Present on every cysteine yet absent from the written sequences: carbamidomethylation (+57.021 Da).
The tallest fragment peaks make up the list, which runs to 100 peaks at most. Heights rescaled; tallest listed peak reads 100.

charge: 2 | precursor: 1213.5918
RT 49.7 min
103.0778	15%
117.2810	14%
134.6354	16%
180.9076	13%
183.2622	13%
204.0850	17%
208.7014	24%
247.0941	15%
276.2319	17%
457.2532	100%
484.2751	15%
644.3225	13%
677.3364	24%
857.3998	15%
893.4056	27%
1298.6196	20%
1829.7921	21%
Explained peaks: 457.2532: y4+, 893.4056: y8+, 677.3364: y6+, 1829.7921: y16+, 1298.6196: y11+, 484.2751: b5+
Best match: AVLEALGSCLNNKYSEGYPGQR
Estimated confidence: highly likely
Modifications: only the fixed ones | Monoisotopic mass: 2425.1696 Da | Bond coverage: 6 of 21 | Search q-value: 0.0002 | Precursor neutral mass: 2425.169 Da | Residues the ladder does not order: A1-A5, G7-N11, N12-Y14, S15-E16, G17-Y18, P19-R22

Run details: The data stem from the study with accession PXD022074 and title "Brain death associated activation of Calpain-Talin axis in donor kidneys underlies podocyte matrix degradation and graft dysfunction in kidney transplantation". The sample was sourced from Homo sapiens. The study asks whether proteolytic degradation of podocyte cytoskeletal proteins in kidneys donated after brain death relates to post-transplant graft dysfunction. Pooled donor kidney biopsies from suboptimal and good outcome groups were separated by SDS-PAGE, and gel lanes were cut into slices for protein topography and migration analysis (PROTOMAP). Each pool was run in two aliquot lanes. Digestion enzyme: trypsin. Instrument | Q Exactive HF.